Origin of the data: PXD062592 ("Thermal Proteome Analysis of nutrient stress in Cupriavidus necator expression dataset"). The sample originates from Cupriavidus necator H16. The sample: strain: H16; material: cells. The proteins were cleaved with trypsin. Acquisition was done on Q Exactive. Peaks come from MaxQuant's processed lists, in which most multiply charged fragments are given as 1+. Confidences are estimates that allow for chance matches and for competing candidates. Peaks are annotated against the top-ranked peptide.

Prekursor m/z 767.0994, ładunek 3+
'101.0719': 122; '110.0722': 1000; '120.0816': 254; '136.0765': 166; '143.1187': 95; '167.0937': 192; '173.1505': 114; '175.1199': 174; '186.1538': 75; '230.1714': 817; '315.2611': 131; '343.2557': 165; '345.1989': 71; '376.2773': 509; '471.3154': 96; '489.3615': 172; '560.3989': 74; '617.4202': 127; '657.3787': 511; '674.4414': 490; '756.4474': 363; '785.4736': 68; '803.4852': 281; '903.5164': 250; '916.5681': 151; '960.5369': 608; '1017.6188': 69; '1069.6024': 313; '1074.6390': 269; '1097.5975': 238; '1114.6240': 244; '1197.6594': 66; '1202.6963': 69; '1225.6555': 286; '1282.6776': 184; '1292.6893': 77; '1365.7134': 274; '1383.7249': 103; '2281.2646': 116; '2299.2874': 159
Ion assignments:
- 376.28: y_1
- 489.36: y_2
- 560.40: y_3
- 617.42: y_4
- 674.44: y_5
- 803.49: y_6
- 916.57: y_7
- 1017.62: y_8
- 1074.64: y_9
- 1202.70: y_10
- 343.26: b_1
- 471.32: b_2
- 657.38: b_4
- 756.45: b_5
- 903.52: b_6
- 960.54: b_7
- 1097.60: b_8
- 1225.66: b_9
- 1282.68: b_10
- 1383.72: b_11
- 785.47: y_6-H2O
- 1365.71: b_11-H2O
- 315.26: a_1
- 1069.60: a_8
- 1197.66: a_9
- 2299.29: precursor
- 101.07: Q immonium
- 110.07: H immonium
- 120.08: F immonium
- 230.17: whole tag
Interpretation: (tmt)-IQADVFGHQGTLEGGALK(tmt) (prob. 0.99)
PTMs: a TMT 6/10/11-plex tag on the N-terminus and a TMT 6/10/11-plex tag on K18; Theoretical neutral mass: 2298.2738 Da; Explained intensity: 86%; Cleavages seen: 16 of 17; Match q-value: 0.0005; Measured neutral mass: 2298.276 Da